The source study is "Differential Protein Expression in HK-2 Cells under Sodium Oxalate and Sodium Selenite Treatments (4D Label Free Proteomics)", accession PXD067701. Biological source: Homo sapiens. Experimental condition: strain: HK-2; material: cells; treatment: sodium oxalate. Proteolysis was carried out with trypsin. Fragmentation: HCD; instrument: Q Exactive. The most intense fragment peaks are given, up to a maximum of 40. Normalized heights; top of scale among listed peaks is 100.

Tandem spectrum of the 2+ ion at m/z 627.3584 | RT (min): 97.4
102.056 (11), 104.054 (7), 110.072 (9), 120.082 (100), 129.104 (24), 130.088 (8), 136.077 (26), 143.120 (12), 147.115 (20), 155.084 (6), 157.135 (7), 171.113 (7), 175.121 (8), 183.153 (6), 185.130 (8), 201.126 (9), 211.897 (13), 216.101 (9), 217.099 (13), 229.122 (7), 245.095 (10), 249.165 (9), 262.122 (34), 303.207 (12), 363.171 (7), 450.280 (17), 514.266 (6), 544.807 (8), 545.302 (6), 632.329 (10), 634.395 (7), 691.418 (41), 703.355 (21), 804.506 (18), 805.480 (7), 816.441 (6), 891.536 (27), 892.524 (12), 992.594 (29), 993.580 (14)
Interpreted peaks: {"imm F": 120.08, "y7": 691.42, "b2": 262.12, "y10": 992.59, "y9": 891.54, "y1-H2O": 129.10, "y1": 147.12, "y8": 804.51, "y4": 450.28, "int LG-CO": 143.12, "y3": 303.21, "b2-NH3": 245.10, "int SL": 201.13, "int NT": 216.10, "y1-NH3": 130.09, "y11-H2O(2+)": 544.81, "int AI": 185.13, "y6": 634.40, "int AI-CO": 157.14, "int LG": 171.11, "b3": 363.17, "y11-NH3(2+)": 545.30}
Rank 1: FNTSLGAIFGVK
Conf.: 99%
Lower-ranked matches: nothing close
PTMs: none | Elemental formula: C59H92N14O16 | Calculated monoisotopic mass: 1252.6816 Da | Mass error: +16.5 ppm | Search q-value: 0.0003 | Protein: Sulfide:quinone oxidoreductase, mitochondrial (SQOR, Q9Y6N5) | Location: 229-240 | Protein's organism: Homo sapiens